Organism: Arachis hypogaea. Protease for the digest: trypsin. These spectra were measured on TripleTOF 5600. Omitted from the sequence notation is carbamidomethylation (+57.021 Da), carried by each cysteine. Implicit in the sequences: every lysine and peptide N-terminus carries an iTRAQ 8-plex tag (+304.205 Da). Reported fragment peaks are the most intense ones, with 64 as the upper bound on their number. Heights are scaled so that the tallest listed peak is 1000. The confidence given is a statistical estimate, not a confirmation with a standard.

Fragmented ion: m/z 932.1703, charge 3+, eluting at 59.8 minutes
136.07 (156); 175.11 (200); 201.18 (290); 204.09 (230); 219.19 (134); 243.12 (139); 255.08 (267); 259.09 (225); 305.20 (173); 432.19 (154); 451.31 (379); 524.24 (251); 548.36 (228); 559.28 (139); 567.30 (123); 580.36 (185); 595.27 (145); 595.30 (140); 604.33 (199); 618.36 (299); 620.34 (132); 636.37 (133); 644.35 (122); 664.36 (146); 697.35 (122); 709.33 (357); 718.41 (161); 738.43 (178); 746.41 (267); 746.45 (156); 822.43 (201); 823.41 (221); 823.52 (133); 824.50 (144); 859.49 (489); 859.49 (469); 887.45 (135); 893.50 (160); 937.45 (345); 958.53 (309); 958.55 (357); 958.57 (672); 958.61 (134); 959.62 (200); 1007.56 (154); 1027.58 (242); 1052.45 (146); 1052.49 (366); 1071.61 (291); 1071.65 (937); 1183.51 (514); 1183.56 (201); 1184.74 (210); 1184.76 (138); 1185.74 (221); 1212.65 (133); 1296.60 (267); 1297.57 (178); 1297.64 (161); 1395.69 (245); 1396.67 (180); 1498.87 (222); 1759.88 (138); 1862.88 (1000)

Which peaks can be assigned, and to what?
mz,ion
1071.65,b7
958.57,b6
1183.51,y10
859.49,b5
709.33,y6
937.45,y8
618.36,b3
1296.60,y11
746.41,b4
524.24,y4
1498.87,b11
1185.74,b8 M+1
1184.74,b8
1052.45,y9

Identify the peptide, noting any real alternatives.
ANQQLVILSQVLMDDINAGYER [0.99]

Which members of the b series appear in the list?
b3, b4, b5, b6, b7, b8 and b11.

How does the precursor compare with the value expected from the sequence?
The calculated m/z equals 932.1619; accordingly, the error equals +9.0 ppm.

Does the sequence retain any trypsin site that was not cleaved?
There are none.